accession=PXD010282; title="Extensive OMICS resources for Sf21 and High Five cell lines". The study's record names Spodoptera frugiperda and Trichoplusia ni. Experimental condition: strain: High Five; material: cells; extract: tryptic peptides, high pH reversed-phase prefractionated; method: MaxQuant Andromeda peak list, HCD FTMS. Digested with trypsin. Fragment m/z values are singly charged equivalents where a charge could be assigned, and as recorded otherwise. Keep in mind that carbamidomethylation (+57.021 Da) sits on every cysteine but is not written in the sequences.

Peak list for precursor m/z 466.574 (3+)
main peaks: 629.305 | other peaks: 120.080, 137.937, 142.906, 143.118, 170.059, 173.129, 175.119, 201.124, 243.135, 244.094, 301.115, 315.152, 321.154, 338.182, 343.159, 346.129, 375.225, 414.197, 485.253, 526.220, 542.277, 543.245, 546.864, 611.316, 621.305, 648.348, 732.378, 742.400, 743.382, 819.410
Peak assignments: 175.119 = y1 +R; 338.182 = y2 +Y; 485.253 = y3 +F; 542.277 = y4 +G; 629.305 = y5 +S; 315.152 = y5²⁺; 742.400 = y6 +L; 244.094 = b2 +NE; 301.115 = b3 +G; 414.197 = b4 +L; 543.245 = b5 +E; 321.154 = y2-NH3; 526.220 = b5-NH3; 173.129 = int(LS-CO); 201.124 = int(LS); 243.135 = int(LE); 120.080 = immonium F
First choice: NEGLELLSGFYR, near certain, 99%
Calculated mass: 1396.6987 Da
Share of listed intensity explained: 75%
Protein's organism: Trichoplusia ni
Residues the ladder does not order: N1-E2